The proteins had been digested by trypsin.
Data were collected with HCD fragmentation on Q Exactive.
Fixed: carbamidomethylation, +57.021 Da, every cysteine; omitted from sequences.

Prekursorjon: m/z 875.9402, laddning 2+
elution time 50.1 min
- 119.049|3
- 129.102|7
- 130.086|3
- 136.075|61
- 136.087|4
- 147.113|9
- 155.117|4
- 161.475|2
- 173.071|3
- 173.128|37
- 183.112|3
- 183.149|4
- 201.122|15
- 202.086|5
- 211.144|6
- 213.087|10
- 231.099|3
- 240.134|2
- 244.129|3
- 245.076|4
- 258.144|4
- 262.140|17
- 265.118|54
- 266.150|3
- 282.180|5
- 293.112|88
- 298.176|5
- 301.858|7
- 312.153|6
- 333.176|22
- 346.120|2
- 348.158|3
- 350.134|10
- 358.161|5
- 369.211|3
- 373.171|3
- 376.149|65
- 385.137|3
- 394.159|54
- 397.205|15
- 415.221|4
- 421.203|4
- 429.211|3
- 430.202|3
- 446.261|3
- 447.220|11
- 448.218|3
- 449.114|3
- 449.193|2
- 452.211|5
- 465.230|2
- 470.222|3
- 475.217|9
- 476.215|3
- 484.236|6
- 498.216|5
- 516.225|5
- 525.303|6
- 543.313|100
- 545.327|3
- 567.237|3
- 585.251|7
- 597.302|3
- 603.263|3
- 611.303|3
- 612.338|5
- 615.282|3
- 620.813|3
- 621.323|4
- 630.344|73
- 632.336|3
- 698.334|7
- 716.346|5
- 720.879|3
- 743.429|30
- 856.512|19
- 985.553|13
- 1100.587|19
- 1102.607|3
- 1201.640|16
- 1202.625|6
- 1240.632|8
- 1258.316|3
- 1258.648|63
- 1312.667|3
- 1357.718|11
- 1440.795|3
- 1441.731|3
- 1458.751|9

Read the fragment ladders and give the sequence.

From precursor m/z 875.9402 and charge 2+, the neutral mass comes to 1749.866 Da.

Reading the y ions from the C-terminus, with water plus a proton (19.018) as the start:
y1 147.113: +128.095 = K
y2 262.140: +115.027 = D
y3 333.176: +71.036 = A
y4 446.261: +113.085 = L/I
y5 543.313: +97.052 = P
y6 630.344: +87.031 = S
y7 743.429: +113.085 = L/I
y8 856.512: +113.083 = L/I
y9 985.553: +129.041 = E
y10 1100.587: +115.034 = D
y11 1201.640: +101.053 = T
y12 1258.648: +57.008 = G
y13 1357.718: +99.070 = V
The gap from the last y ion to the whole peptide (MH+) is 393.16, which corresponds to a gap, not read here

b ladder from the N-terminus, baseline proton = 1.007:
b2 293.112: +292.105 = a gap consistent with E + Y
b3 394.159: +101.047 = T

That gives <gap 292.105>TVGTDELLSPLADK; these steps do not settle the rest. Leu and Ile weigh the same, so both are written L.

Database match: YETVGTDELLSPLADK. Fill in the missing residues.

292.105: YE, 292.106 by calculation
The whole peptide comes to 1749.867 Da, against 1749.866 measured.

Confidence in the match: confident
Fragment annotation: 147.113: y1 | 262.140: y2 | 333.176: y3 | 446.261: y4 | 543.313: y5 | 630.344: y6 | 743.429: y7 | 856.512: y8 | 985.553: y9 | 1100.587: y10 | 1201.640: y11 | 1258.648: y12 | 1357.718: y13 | 293.112: b2 | 394.159: b3 | 129.102: y1-H2O | 130.086: y1-NH3 | 244.129: y2-H2O | 525.303: y5-H2O | 612.338: y6-H2O | 1240.632: y12-H2O | 1441.731: y14-NH3 | 720.879: y14-H2O++ | 376.149: b3-H2O | 475.217: b4-H2O | 265.118: a2 | 173.128: internal TV-CO | 183.112: internal TV-H2O | 183.149: internal PL-CO | 201.122: internal TV | 211.144: internal PL | 213.087: internal ET-H2O | 231.099: internal ET | 240.134: internal TVG-H2O | 245.076: internal DE | 258.144: internal TVG | 282.180: internal PLA | 298.176: internal LSP | 358.161: internal DEL | 369.211: internal SPLA | 373.171: internal VGTD | 397.205: internal PLAD | 136.075: Y immonium